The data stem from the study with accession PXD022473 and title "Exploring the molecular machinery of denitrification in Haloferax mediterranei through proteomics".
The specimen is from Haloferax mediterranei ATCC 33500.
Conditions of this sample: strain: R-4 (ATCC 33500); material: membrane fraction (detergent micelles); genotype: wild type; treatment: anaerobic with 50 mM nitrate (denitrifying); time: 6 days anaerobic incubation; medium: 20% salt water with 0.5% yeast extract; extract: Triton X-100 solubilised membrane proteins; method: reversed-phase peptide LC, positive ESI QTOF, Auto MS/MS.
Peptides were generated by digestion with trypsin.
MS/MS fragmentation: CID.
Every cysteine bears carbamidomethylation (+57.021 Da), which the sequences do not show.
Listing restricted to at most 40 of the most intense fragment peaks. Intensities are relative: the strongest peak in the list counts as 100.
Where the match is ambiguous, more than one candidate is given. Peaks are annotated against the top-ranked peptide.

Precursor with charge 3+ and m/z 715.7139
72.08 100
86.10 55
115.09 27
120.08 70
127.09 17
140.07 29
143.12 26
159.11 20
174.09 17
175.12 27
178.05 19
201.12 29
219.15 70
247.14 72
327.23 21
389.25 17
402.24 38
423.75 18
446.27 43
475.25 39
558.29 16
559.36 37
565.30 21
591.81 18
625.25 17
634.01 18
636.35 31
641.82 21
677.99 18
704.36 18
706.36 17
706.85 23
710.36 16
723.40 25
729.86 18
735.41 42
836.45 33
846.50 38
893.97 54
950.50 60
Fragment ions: 72.08 -> immonium V, 86.10 -> immonium L/I, 143.12 -> a2, 175.12 -> y1, 402.24 -> y3, 565.30 -> y4, 636.35 -> y5, 735.41 -> y6
Possible peptides:
1) AVSLASEEPINAEVVAYLNR (90%)
Precursor mass error: +4.0 ppm | Matched intensity: 26% | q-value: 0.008 | Protein match: ATP:cob(I)alamin adenosyltransferase (HFX_2398, I3R773) | Protein's organism: Haloferax mediterranei | Order not shown by the fragments: A1-V14, L18-N19
Probably co-isolated: VFLDPERQESVSSLLGTLR [z=3] - 247.14 -> b2, 389.25 -> y3, 446.27 -> y4, 475.25 -> b4, 559.36 -> y5, 846.50 -> y8